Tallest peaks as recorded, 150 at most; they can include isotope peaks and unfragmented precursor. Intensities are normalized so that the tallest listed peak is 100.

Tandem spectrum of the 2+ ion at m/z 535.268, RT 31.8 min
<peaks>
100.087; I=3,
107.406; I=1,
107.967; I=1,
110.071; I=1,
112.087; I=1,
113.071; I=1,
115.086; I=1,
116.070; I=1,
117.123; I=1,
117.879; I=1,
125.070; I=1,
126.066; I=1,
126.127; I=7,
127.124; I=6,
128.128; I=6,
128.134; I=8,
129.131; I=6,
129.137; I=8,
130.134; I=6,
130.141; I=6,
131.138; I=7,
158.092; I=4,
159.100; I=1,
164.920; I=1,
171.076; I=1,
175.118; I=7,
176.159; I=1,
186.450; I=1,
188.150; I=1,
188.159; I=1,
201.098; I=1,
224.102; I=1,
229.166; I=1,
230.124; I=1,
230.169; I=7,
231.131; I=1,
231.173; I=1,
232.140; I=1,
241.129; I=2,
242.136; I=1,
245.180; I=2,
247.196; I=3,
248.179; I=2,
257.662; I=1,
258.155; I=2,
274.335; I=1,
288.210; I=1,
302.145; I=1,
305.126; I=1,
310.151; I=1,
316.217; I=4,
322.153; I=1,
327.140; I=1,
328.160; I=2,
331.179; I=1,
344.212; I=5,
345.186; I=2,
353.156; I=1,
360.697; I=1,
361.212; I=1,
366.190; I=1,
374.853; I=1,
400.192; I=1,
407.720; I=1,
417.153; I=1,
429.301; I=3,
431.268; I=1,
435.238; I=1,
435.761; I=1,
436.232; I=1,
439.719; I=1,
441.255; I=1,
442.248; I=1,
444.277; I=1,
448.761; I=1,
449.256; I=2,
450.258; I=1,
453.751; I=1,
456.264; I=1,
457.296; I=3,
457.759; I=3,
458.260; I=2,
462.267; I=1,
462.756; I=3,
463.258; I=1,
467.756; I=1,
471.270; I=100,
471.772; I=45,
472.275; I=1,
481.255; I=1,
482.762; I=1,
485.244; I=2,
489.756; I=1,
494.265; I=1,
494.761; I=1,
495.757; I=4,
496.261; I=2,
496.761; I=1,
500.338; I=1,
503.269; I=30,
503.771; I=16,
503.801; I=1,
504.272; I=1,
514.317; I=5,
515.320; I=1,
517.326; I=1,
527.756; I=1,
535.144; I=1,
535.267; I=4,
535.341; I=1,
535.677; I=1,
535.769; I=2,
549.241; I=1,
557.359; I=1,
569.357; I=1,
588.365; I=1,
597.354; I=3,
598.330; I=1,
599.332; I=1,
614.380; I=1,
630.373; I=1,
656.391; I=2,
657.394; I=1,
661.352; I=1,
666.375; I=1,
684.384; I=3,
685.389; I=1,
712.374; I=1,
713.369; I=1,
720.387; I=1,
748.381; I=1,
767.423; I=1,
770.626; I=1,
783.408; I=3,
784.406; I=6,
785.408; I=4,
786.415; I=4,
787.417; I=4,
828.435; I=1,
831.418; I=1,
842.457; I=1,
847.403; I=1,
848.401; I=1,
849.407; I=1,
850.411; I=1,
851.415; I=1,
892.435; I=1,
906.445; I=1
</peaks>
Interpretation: (tmt)-NLGM(ox)SM(ox)R, probability 90%
Modified residues: a TMT 6/10/11-plex tag on the N-terminus, oxidation on M4 and oxidation on M6 | Calculated mass: 1068.5259 Da | Share of listed intensity explained: 40% | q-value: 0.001 | Order not shown by the fragments: none
Annotated peaks: 175.118 [y1], 322.153 [y2], 344.212 [b1], 457.296 [b2], 514.317 [b3], 661.352 [b4], 748.381 [b5], 158.092 [y1-NH3], 258.155 [y2-CH4SO], 305.126 [y2-NH3], 345.186 [y3-CH4SO], 549.241 [y5-CH4SO], 597.354 [b4-CH4SO], 684.384 [b5-CH4SO], 831.418 [b6-CH4SO], 316.217 [a1], 429.301 [a2], 720.387 [a5], 503.269 [precursor-CH4SO²⁺], 535.267 [precursor²⁺], 112.087 [immonium R-NH3], 230.169 [whole tag], 126.127 [tag reporter], 127.124 [tag reporter], 128.128 [tag reporter], 128.134 [tag reporter], 129.131 [tag reporter], 129.137 [tag reporter], 130.134 [tag reporter], 130.141 [tag reporter], 131.138 [tag reporter], 231.173 [whole tag+i], 503.771 [precursor-CH4SO²⁺+i], 504.272 [precursor-CH4SO²⁺+2i], 515.320 [b3+i], 535.769 [precursor²⁺+i], 685.389 [b5-CH4SO+i]

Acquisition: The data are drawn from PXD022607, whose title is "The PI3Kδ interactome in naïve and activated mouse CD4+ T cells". Material from Mus musculus was analysed. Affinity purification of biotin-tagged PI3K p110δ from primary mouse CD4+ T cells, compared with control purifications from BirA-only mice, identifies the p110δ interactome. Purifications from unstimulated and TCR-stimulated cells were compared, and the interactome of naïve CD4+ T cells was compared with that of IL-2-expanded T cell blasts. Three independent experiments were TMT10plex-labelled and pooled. Experimental condition: material: CD4+ T cell blasts; extract: streptavidin affinity purification; mixed: p110δ-AviTag vs control pull-down, unstimulated vs TCR-stimulated. Proteins were subjected to digestion with trypsin. MS/MS on Q Exactive Plus, fragmentation by HCD.